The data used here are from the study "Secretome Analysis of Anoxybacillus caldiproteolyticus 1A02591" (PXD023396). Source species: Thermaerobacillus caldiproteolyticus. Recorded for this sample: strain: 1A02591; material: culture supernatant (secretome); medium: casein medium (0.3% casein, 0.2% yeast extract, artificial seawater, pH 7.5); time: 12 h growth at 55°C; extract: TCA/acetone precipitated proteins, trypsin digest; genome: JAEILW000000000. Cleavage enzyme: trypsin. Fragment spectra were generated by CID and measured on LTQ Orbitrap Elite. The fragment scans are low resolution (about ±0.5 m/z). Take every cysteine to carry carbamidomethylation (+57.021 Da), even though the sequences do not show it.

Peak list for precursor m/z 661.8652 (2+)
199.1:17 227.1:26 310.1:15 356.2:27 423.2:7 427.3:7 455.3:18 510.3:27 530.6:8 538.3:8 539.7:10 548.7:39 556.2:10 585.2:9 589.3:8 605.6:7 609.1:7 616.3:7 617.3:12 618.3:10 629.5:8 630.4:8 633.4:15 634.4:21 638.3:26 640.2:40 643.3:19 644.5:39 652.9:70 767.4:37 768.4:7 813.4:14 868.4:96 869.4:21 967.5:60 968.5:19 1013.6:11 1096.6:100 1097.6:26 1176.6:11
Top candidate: LLEVTEQSLYK (confident)
Elemental formula: C60H99N13O20
Calculated mass: 1321.7129 Da
Precursor error: +2.2 ppm
Bond coverage: 10 of 10
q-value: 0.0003
Precursor neutral mass: 1321.716 Da
Order not shown by the fragments: none
Matched peaks: 310.1 y2+, 423.2 y3+, 510.3 y4+, 638.3 y5+, 767.4 y6+, 868.4 y7+, 967.5 y8+, 1096.6 y9+, 548.7 y9++, 605.6 y10++, 227.1 b2+, 356.2 b3+, 455.3 b4+, 556.2 b5+, 813.4 b7+, 1013.6 b9+, 1176.6 b10+, 539.7 y9-H2O++, 538.3 b5-H2O+, 199.1 a2+, 427.3 a4+, 652.9 precursor-H2O++, 768.4 y6+ iso1, 869.4 y7+ iso1, 968.5 y8+ iso1, 1097.6 y9+ iso1